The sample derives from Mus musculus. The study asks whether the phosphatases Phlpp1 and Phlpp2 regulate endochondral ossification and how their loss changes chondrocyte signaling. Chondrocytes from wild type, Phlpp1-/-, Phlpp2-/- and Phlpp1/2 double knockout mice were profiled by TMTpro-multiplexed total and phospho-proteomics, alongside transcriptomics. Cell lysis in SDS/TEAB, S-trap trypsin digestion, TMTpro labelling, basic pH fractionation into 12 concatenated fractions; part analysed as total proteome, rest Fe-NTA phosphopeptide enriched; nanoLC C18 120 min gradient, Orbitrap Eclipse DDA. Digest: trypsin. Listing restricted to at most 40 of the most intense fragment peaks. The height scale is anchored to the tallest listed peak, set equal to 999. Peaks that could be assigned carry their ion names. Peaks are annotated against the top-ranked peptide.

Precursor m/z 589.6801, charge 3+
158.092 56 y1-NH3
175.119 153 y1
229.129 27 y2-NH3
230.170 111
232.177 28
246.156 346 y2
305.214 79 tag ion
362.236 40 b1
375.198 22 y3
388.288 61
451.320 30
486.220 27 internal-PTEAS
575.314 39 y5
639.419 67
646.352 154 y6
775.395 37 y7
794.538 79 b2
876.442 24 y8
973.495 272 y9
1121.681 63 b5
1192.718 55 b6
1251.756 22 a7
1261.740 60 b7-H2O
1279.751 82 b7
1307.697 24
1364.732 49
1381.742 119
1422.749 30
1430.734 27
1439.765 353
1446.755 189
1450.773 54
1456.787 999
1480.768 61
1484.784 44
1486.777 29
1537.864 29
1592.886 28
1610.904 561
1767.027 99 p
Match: (+304.21)-GK(+304.21)PTEASIEAR
Posterior probability: 99%
PTMs: a TMTpro tag on the N-terminus and a TMTpro tag on K2 | Formula: C64[13C]14H133N17[15N]4O24 | Calculated monoisotopic mass: 1766.0183 Da | Error: +0.1 ppm | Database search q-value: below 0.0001 | Protein match: Protein SDA1 homolog (Sdad1, Q80UZ2) | Residues: 453-463 | Organism: Mus musculus | Order taken from the database: none